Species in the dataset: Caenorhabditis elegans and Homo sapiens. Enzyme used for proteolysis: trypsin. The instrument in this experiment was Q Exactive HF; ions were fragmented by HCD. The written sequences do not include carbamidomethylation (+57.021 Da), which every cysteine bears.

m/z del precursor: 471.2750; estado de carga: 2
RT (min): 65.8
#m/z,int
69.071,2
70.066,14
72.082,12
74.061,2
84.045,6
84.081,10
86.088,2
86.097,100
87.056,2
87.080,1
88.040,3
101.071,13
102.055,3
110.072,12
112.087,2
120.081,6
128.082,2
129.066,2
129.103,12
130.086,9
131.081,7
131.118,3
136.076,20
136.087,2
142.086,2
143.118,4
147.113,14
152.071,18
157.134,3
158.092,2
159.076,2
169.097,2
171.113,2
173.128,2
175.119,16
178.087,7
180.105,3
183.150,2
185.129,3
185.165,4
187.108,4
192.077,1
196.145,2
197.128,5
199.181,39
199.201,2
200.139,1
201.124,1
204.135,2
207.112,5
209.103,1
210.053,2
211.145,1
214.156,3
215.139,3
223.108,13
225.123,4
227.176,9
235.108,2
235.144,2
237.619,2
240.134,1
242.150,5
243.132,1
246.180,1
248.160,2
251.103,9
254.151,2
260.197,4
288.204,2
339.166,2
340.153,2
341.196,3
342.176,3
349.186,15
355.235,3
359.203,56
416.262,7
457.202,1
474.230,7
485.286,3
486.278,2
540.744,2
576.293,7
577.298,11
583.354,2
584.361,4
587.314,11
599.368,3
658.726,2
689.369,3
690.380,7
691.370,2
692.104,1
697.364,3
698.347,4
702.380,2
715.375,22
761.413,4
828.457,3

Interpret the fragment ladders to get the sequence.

The 2+ precursor at m/z 471.2750 corresponds to a neutral mass of 940.535 Da.

The y series is read from the C-terminus and starts from water plus a proton (19.018):
y1 175.119: +156.101 = R
y3 359.203: +184.084 = a gap, perhaps P + S
y4 474.230: +115.027 = D
y5 587.314: +113.084 = L/I
y6 715.375: +128.061 = Q
y7 828.457: +113.082 = L/I
Difference between MH+ and the last y ion: 113.09 = L/I

b series (read from the N-terminus; start 1.007, a proton):
b2 227.176: +226.169 = maybe L/I + L/I
b3 355.235: +128.059 = Q

Result: LLQLD<gap 184.084>R, incomplete where a mass is shown. L is written for L/I.

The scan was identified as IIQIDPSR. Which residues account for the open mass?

Gap 184.084 -> PS (184.085)
Calculated mass 940.534 Da; observed 940.535 Da.

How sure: very strong
Fragment assignments:
175.119  y(1)+ +R
359.203  y(3)+ +PS
474.230  y(4)+ +D
237.619  y(4)++
587.314  y(5)+ +I
715.375  y(6)+ +Q
828.457  y(7)+ +I
227.176  b(2)+ +II
355.235  b(3)+ +Q
158.092  y(1)-NH3+
341.196  y(3)-H2O+
342.176  y(3)-NH3+
457.202  y(4)-NH3+
697.364  y(6)-H2O+
698.347  y(6)-NH3+
349.186  y(6)-H2O++
199.181  a(2)+
214.156  int. IQ-CO
242.150  int. IQ
70.066  imm P
84.045  imm Q-NH3
86.097  imm L/I
88.040  imm D
101.071  imm Q
112.087  imm R-NH3